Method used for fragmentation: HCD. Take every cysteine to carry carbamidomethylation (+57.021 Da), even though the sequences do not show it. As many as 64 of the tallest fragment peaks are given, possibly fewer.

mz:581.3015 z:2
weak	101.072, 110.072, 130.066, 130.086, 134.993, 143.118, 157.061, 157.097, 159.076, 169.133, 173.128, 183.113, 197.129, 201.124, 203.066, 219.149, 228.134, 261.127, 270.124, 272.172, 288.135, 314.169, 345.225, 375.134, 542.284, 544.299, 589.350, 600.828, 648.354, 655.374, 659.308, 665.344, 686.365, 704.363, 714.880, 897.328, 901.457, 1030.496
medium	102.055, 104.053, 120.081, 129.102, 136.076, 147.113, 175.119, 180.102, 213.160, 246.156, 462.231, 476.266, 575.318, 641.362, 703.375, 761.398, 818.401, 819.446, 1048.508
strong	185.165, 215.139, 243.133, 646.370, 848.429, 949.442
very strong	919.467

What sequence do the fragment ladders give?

At charge 2+, a precursor m/z of 581.3015 gives a neutral mass of 1160.588 Da.

y fragments, read from the C-terminus, starting with one water and one proton (19.018):
y1 175.119: +156.101 = R
y2 246.156: +71.037 = A
y3 345.225: +99.069 = V
y4 476.266: +131.041 = M
y5 589.350: +113.084 = L/I
y6 646.370: +57.020 = G
y7 761.398: +115.028 = D
y8 848.429: +87.031 = S
y9 919.467: +71.038 = A
y10 1048.508: +129.041 = E
From the end of the y ladder to the whole peptide (MH+): 113.09 = L/I

Here is the b series, read from the N-terminus and starting from a proton (1.007):
b2 243.133: +242.126 = maybe E + L/I, or K + N; order not shown
b3 314.169: +71.036 = A

The peptide assignment is LEASDGIMVAR, for which the calculated mass is 1160.586 Da. The ladders do not distinguish L from I.

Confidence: 99%
Fragment annotation: 102.055 immonium E, 104.053 immonium M, 159.076 internal AS, 175.119 y1+, 203.066 internal SD, 215.139 a2+, 243.133 b2+, 246.156 y2+, 314.169 b3+, 345.225 y3+, 476.266 y4+, 589.350 y5+, 646.370 y6+, 761.398 y7+, 848.429 y8+, 901.457 y9-H2O+, 919.467 y9+, 1030.496 y10-H2O+, 1048.508 y10+